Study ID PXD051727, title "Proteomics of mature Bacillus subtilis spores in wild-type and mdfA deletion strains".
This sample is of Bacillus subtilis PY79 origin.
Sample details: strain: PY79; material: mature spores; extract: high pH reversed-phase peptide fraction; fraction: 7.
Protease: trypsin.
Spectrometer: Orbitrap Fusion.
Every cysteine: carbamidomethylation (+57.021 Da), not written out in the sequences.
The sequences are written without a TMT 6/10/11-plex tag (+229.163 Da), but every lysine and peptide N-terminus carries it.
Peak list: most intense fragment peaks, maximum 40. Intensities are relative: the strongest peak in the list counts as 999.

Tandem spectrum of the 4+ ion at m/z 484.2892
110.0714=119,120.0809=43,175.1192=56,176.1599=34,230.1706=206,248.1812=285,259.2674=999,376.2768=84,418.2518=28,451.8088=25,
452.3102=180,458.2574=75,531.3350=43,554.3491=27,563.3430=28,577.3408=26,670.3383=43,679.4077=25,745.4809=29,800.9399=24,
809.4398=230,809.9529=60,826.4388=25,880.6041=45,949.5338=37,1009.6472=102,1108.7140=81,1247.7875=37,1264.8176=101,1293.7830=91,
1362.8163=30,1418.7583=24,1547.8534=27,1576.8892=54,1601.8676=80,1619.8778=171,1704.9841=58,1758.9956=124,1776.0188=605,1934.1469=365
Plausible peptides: {"NNPDRVEFKK": "probable, 90%"}
Formula: C78[13C]12H147N20[15N]3O23 | Precursor error: -4.0 ppm | Protein's organism: Bacillus subtilis
Annotation:
  1934.1469 precursor
  230.1706 intact tag
  1009.6472 y4
  1264.8176 y6
  376.2768 y1
  1108.7140 y5
  458.2574 b2
  880.6041 y3
  120.0809 imm F
  670.3383 b4
  1247.7875 y6-NH3
  1362.8163 y7-NH3
  826.4388 b5